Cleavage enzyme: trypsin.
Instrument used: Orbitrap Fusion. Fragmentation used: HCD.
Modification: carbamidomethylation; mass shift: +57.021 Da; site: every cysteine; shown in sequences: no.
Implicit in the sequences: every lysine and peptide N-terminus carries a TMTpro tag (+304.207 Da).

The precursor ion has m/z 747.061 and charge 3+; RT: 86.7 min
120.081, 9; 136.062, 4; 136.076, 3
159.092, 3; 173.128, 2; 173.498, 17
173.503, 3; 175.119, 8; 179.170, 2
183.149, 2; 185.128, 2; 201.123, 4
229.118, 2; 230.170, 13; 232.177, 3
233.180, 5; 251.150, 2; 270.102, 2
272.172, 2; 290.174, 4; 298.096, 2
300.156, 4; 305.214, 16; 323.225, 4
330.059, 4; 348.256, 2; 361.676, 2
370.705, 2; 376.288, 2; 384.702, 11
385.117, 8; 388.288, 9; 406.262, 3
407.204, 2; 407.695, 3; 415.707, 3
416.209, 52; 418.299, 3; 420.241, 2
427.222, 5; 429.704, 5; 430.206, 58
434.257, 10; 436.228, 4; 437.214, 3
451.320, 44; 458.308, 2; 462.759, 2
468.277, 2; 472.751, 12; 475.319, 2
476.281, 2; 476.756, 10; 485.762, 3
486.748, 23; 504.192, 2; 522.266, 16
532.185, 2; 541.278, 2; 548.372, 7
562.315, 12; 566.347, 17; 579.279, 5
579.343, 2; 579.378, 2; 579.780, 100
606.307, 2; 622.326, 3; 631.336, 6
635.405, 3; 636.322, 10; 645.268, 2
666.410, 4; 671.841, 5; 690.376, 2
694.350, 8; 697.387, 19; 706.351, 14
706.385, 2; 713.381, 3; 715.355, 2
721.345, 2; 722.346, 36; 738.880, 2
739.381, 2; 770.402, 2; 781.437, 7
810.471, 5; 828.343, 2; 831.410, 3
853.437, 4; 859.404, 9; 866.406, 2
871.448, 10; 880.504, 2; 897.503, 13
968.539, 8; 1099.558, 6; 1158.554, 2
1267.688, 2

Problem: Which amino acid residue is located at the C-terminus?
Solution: K, lysine.

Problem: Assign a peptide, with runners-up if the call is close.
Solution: EQCHLADLASLMDK
Assignment confidence: 0.99

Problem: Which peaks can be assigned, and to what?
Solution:
| m/z | ion |
|---|---|
| 173.13 | internal-SL-CO |
| 185.13 | internal-LA |
| 201.12 | internal-SL |
| 229.12 | internal-DL |
| 251.15 | internal-HL |
| 270.10 | internal-CH-CO |
| 298.10 | internal-CH |
| 300.16 | internal-LAD |
| 305.21 | cleaved tag |
| 406.26 | a(1) |
| 430.21 | b(4)++ |
| 434.26 | b(1) |
| 437.21 | internal-HLAD |
| 451.32 | y(1) |
| 486.75 | b(5)++ |
| 522.27 | b(6)++ |
| 562.32 | b(2) |
| 566.35 | y(2) |
| 579.78 | b(7)++ |
| 636.32 | b(8)++ |
| 671.84 | b(9)++ |
| 694.35 | a(3) |
| 697.39 | y(3) |
| 706.35 | b(10)-H2O++ |
| 715.36 | b(10)++ |
| 722.35 | b(3) |
| 810.47 | y(4) |
| 831.41 | a(4) |
| 859.40 | b(4) |
| 897.50 | y(5) |
| 968.54 | y(6) |
| 1158.55 | b(7) |
| 1267.69 | y(9) |

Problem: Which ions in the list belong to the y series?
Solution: y1, y2, y3, y4, y5, y6 and y9.